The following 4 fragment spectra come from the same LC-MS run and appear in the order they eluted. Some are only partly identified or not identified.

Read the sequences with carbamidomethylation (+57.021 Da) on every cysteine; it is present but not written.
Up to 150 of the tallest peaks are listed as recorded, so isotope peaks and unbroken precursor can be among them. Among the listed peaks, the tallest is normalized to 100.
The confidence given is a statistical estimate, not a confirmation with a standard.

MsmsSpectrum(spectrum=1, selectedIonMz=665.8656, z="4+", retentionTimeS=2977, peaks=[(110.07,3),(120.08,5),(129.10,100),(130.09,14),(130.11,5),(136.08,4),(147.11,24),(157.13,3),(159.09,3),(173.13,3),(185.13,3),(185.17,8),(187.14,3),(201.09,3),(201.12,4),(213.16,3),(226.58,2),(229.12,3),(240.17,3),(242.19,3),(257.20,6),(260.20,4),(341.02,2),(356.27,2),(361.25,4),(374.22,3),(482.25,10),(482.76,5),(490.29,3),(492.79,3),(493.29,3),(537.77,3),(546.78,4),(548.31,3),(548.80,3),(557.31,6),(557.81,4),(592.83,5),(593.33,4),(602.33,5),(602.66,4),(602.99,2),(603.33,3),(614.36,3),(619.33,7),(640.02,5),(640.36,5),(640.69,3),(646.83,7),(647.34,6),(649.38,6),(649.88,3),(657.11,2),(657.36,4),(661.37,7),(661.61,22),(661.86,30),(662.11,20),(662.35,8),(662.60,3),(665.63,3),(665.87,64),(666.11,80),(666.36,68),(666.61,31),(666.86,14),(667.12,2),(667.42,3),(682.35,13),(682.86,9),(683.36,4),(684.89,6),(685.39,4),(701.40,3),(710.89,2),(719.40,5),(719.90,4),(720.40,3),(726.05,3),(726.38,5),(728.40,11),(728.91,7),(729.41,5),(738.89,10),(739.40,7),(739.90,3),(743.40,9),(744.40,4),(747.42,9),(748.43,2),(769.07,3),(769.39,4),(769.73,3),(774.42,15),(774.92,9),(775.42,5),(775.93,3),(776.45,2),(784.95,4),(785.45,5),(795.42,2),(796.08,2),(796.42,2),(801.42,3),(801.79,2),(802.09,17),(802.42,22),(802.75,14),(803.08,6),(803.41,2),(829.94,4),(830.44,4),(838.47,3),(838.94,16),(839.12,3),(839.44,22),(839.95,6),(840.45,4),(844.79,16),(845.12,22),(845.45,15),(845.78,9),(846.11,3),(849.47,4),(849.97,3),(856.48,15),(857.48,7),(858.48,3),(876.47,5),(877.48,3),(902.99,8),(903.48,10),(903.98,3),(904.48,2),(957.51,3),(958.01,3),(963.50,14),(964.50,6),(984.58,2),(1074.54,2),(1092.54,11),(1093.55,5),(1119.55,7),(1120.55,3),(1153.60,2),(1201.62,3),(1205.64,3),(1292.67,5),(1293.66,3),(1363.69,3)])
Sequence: none found
Precursor neutral mass: 2659.433 Da

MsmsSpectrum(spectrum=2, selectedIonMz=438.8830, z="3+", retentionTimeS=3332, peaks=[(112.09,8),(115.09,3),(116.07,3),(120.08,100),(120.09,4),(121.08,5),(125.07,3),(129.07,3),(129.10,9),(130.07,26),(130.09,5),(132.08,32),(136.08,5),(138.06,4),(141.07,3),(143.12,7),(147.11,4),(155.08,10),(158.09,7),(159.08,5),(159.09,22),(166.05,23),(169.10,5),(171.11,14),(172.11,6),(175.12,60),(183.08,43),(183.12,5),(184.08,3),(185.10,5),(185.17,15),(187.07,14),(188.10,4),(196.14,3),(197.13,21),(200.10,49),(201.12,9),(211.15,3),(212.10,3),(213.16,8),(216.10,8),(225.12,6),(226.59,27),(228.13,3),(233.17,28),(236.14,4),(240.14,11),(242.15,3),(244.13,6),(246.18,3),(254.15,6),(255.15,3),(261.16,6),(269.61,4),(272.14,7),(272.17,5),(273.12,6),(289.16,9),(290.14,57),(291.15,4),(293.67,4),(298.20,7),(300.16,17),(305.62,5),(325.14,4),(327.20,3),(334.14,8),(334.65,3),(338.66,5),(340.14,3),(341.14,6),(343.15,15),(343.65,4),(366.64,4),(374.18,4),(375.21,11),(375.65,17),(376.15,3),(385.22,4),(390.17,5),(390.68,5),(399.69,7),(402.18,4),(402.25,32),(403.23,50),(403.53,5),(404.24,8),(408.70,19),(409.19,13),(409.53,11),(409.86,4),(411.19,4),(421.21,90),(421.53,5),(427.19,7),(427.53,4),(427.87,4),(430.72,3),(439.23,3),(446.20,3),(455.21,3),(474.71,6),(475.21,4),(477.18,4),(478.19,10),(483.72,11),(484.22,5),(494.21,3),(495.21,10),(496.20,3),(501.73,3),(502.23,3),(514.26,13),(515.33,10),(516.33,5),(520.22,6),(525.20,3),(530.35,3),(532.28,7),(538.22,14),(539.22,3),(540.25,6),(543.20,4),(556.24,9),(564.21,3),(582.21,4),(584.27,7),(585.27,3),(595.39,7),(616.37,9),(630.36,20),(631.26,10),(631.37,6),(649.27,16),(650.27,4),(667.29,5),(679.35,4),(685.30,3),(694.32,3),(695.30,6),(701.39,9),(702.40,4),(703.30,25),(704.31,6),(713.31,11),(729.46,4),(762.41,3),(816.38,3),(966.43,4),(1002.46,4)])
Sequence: AQLGEIFELDR plus an aluminium ion in place of three protons (+23.958 Da), site not determined 90%
Precursor neutral mass: 1313.627 Da
Marked peaks: 175.12 y1, 290.14 y2, 403.23 y3, 556.24 y4, 703.30 y5, 816.38 y6, 408.70 y6++, 1002.46 y8, 501.73 y8++, 200.10 b2, 158.09 y1-NH3, 272.14 y2-H2O, 273.12 y2-NH3, 385.22 y3-H2O, 538.22 y4-H2O, 269.61 y4-H2O++, 685.30 y5-H2O, 343.15 y5-H2O++, 399.69 y6-H2O++, 183.08 b2-NH3, 172.11 a2, 300.16 int LGE, 543.20 int EIFE[Cation:Al], 112.09 R-NH3 immonium, 120.08 F immonium, 121.08 F immonium 13C, 184.08 b2-NH3 13C, 343.65 y5-H2O++ 13C, 404.24 y3 13C, 409.19 y6++ 13C, 502.23 y8++ 13C, 539.22 y4-H2O 13C, 704.31 y5 13C

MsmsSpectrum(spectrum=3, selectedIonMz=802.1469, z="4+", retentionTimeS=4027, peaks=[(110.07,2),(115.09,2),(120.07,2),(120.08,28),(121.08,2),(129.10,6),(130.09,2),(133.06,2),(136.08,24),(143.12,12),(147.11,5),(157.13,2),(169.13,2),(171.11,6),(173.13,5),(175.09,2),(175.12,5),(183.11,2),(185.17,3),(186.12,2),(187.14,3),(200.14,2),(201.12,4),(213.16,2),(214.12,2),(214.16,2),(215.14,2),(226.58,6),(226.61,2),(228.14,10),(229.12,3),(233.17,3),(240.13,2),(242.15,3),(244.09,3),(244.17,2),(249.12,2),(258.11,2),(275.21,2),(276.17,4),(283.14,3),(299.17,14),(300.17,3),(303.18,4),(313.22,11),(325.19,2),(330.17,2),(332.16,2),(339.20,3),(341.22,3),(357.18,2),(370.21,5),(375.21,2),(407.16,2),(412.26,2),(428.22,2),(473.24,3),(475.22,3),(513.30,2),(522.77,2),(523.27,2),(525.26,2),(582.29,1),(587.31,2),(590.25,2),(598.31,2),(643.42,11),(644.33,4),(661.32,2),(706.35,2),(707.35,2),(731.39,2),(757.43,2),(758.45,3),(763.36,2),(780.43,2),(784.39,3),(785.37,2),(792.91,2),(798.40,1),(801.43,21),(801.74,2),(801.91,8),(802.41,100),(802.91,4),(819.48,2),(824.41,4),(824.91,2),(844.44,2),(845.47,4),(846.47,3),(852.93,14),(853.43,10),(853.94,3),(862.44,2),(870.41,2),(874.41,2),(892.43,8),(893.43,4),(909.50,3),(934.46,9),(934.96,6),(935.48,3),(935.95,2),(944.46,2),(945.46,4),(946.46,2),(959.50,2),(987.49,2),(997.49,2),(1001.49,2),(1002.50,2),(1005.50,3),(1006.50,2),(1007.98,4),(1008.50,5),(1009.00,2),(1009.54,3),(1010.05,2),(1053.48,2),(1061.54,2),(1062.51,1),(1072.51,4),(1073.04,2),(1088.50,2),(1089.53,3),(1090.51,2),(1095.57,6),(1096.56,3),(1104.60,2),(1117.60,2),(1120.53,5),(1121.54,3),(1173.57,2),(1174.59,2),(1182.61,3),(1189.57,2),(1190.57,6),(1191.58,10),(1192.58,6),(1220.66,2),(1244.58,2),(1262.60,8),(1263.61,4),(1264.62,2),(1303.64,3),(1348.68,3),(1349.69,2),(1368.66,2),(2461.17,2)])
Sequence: YSVEQVGVTVEFYGGELN[Ammonia-loss]GVSYSDPATVKK 70%
Precursor neutral mass: 3204.558 Da
Marked peaks: 147.11 y1, 275.21 y2, 643.42 y6, 758.45 y7, 845.47 y8, 1095.57 y10, 1348.68 y13, 731.39 y14++, 824.41 y16++, 852.93 y17++, 934.46 y18++, 1007.98 y19++, 1072.51 y20++, 706.35 b6, 763.36 b7, 862.44 b8, 1191.58 b11, 129.10 y1-H2O, 130.09 y1-NH3, 332.16 b3-H2O, 590.25 b5-NH3, 945.46 b9-H2O, 1173.57 b11-H2O, 244.09 int GGE, 330.17 int TVE, 357.18 int VEQ, 407.16 int YGGE, 120.08 F immonium, 136.08 Y immonium, 121.08 F immonium 13C, 707.35 b6 13C, 824.91 y16++ 13C, 846.47 y8 13C, 853.43 y17++ 13C, 853.94 y17++ 13C2, 946.46 b9-H2O 13C, 1192.58 b11 13C, 1349.69 y13 13C

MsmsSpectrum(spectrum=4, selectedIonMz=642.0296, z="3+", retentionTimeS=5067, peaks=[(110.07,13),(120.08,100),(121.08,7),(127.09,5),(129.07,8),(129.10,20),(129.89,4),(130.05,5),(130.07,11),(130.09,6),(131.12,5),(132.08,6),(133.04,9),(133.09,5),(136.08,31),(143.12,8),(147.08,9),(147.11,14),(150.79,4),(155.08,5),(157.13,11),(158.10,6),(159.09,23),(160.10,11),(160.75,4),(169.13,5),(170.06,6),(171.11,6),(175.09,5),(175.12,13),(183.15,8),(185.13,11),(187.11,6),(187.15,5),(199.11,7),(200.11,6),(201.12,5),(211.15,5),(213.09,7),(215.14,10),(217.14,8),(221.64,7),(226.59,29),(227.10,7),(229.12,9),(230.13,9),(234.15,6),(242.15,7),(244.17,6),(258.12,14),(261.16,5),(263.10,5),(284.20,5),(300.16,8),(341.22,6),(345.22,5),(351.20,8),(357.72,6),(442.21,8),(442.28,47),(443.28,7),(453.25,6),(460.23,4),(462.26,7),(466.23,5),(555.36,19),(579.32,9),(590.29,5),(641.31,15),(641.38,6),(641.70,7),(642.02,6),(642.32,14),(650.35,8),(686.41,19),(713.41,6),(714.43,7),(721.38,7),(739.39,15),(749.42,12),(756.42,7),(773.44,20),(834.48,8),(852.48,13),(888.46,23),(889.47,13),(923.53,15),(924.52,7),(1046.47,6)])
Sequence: EPLQTGLIAIDSMIPIGR 99%
Calculated mass: 1923.0499 Da | Precursor error: +8.8 ppm | Share of listed intensity explained: 30% | Bonds covered: 11 of 17 | Precursor neutral mass: 1923.067 Da | Termini: one end was not made by the enzyme | Residues whose order the peaks leave open: E1-P2, L3-L7, I16-G17
Marked peaks: 175.12 y1, 345.22 y3, 442.28 y4, 221.64 y4++, 555.36 y5, 686.41 y6, 773.44 y7, 888.46 y8, 227.10 b2, 739.39 b7, 852.48 b8, 923.53 b9, 158.10 y1-NH3, 756.42 y7-NH3, 834.48 b8-H2O, 199.11 a2, 642.02 prec+++, 284.20 int GLI, 300.16 int AID, 443.28 y4 13C, 889.47 y8 13C, 924.52 b9 13C

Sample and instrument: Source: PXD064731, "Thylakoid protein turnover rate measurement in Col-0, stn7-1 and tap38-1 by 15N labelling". Organism: Arabidopsis thaliana. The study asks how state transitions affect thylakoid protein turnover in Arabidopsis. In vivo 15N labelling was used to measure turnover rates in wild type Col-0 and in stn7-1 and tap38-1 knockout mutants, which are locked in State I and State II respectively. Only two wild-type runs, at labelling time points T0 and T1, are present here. Sample conditions: strain: Col-0; genotype: wild type; treatment: 15N metabolic labelling. The protein sample was treated with trypsin for digestion. For these measurements the instrument was Orbitrap Exploris 240 and fragmentation was done by HCD.